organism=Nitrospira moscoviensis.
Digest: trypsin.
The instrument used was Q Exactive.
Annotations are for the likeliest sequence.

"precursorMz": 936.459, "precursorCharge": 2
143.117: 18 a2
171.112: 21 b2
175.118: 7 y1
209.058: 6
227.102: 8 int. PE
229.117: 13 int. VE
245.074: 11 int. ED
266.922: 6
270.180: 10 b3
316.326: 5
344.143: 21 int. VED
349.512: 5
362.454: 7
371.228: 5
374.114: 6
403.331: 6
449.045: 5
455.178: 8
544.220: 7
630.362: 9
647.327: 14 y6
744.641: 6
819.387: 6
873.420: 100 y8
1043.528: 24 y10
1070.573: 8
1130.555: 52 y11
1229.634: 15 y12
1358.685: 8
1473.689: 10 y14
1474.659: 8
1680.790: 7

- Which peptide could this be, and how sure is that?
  {"AVVEDEVSGLPEAAQMAR": 0.99}

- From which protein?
  Peptidase U62 (pmbA, A0A0K2GA68), residues 102 to 119.

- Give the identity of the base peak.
  At m/z 873.420 the ion is y8, which denotes the last 8 residues (PEAAQMAR), charge 1+.